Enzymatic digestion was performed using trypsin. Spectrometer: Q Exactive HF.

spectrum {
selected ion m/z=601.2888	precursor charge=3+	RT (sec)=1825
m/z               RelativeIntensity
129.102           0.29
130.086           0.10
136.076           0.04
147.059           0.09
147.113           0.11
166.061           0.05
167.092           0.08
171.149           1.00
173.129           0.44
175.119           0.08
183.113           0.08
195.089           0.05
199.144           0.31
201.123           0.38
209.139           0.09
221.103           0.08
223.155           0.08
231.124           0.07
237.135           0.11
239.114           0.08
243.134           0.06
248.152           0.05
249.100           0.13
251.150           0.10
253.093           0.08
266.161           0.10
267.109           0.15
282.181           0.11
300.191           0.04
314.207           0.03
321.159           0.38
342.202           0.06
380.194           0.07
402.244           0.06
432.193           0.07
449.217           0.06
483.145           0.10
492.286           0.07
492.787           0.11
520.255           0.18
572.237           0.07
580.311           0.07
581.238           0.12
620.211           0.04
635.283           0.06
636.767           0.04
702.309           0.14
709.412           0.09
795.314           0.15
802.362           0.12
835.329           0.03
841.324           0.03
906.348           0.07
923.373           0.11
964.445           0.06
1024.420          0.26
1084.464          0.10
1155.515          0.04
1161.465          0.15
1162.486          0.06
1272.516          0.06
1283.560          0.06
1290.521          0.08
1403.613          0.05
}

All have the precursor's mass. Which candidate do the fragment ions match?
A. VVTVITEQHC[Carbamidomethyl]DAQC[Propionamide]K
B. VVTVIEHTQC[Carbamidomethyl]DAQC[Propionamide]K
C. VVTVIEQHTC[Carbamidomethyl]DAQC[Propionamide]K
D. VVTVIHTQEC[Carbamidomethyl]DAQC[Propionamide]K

B = VVTVIEHTQC[Carbamidomethyl]DAQC[Propionamide]K. Totals of matched b and y ions: 12 for A, 16 for B, 14 for C and 12 for D.

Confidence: probable
Matched peaks:
147.113	y1
321.159	y2
449.217	y3
520.255	y4
635.283	y5
795.314	y6
923.373	y7
1024.420	y8
1161.465	y9
581.238	y9 2+
1290.521	y10
1403.613	y11
702.309	y11 2+
802.362	y13 2+
199.144	b2
300.191	b3
129.102	y1-H2O
130.086	y1-NH3
432.193	y3-NH3
906.348	y7-NH3
572.237	y9-H2O 2+
1272.516	y10-H2O
636.767	y10-H2O 2+
282.181	b3-H2O
171.149	a2
173.129	VT-CO internal
183.113	VT-H2O internal
201.123	VT internal
221.103	HT-H2O internal
239.114	HT internal
243.134	IE internal
249.100	EH-H2O internal
267.109	EH internal
314.207	TVI internal
342.202	VIE internal
380.194	IEH internal